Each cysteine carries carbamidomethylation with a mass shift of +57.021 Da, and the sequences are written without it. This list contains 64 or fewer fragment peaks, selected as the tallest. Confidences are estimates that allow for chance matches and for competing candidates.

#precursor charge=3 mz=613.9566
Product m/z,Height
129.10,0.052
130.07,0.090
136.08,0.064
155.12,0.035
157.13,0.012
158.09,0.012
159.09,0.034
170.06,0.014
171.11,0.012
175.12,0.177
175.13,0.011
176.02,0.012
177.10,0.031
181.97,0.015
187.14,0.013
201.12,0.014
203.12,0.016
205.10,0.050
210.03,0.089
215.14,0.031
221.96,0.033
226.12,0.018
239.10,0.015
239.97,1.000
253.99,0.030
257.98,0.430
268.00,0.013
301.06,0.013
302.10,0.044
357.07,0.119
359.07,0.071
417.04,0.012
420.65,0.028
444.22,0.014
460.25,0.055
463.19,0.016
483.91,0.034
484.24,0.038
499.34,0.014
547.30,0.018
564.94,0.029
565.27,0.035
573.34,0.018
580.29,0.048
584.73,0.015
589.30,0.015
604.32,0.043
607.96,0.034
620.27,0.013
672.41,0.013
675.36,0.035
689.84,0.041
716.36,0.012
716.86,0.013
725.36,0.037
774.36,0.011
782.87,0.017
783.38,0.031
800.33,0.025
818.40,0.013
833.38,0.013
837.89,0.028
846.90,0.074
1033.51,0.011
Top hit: FGADAPENLSQVLIGDR + a calcium ion in place of two protons (+37.947 Da) (site open)
Est. probability: 0.90
Also possible: none
Observed mass: 1838.848 Da
Matched peaks: [(175.12, "y(1)"), (846.90, "y(16)++"), (460.25, "y(4)"), (205.10, "b(2)"), (689.84, "y(12)++"), (725.36, "y(13)++"), (565.27, "y(16)+++ iso1"), (607.96, "precursor-H2O+++"), (177.10, "a(2)"), (564.94, "y(16)+++"), (837.89, "y(16)-H2O++"), (573.34, "y(5)"), (782.87, "y(14)++"), (672.41, "y(6)"), (716.86, "y(13)-NH3++"), (818.40, "y(15)++"), (716.36, "y(13)-H2O++"), (158.09, "y(1)-NH3"), (774.36, "y(14)-NH3++")]

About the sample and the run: Proteolytic enzyme: trypsin. The mass spectrometer was Q Exactive.